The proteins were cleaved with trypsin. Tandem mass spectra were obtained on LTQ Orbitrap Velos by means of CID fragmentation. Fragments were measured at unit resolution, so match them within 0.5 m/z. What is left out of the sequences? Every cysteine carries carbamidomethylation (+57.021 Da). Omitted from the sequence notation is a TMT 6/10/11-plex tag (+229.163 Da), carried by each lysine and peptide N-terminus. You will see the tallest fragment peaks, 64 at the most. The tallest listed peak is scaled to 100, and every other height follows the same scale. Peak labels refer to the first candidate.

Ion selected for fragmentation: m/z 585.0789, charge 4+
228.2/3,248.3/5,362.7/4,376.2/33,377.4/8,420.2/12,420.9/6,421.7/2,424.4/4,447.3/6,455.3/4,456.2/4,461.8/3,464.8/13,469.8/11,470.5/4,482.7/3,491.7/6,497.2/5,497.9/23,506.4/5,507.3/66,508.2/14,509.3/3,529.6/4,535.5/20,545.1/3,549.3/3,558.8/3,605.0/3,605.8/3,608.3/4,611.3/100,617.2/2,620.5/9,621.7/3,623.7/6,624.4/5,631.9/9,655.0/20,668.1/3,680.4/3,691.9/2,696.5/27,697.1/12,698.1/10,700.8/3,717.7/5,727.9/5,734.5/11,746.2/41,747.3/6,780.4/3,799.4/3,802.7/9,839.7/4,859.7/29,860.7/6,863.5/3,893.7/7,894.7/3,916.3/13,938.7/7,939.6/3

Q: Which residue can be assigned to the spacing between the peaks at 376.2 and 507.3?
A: The gap comes to 131.1. The residue that fits is methionine (M), residue mass 131.0.

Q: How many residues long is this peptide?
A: Residue count: 16.

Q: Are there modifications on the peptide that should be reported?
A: No, nothing to report.

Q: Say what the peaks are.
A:
y1 376.2
y1+i 377.4
b5(2+) 420.2
b6(2+) 469.8
y2 507.3
y2+i 508.2
b3 611.3
y3 620.5
y3+i 621.7
b9(2+) 631.9
b10(2+) 696.5
y4 734.5
b11(2+) 746.2
b12(2+) 802.7
b13(2+) 859.7
b14(2+) 916.3
b6 938.7
b6+i 939.6

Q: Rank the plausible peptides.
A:
#1 HDEIDVPNLEVLNLMK, 99%

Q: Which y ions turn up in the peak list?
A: y1, y2, y3 and y4.

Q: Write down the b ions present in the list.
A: b3, b5, b6, b9, b10, b11, b12, b13 and b14.

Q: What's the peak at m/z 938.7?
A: m/z 938.7 represents b6, namely the first 6 residues (HDEIDV), charge 1+.